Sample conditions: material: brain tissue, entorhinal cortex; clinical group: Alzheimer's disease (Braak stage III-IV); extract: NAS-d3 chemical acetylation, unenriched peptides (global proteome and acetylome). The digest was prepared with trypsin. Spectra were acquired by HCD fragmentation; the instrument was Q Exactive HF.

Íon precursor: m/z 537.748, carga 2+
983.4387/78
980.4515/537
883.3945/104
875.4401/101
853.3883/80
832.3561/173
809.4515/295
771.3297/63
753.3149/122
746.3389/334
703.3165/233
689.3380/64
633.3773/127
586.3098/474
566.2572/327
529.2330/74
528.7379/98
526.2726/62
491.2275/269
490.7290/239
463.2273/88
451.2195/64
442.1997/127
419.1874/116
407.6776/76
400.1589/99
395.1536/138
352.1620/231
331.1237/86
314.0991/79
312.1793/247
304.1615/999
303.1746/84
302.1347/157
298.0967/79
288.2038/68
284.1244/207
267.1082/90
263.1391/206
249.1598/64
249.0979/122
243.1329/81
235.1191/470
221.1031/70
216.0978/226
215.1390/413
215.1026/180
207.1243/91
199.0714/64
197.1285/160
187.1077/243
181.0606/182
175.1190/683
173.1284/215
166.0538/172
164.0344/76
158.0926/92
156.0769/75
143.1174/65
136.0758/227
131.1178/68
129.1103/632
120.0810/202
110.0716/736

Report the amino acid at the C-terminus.
Arginine, R.

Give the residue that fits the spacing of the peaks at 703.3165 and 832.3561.
They sit 129.0396 apart, and that matches glutamate (E) (residue mass 129.0426).

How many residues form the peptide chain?
A total of 8 residues.

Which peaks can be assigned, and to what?
175.1190 y1 +R, 304.1615 y2 +E, 419.1874 y3 +D, 566.2572 y4 +F, 703.3165 y5 +H, 352.1620 y5^2, 832.3561 y6 +E, 243.1329 b2 +EL, 771.3297 b6, 158.0926 y1-NH3, 407.6776 y6-H2O^2, 491.2275 b4-H2O, 753.3149 b6-H2O, 215.1390 a2, 528.7379 precursor-H2O^2, 529.2330 precursor-NH3^2, 400.1589 int(HFD), 110.0716 Imm-H, 120.0810 Imm-F

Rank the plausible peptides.
- ELEHFDER	high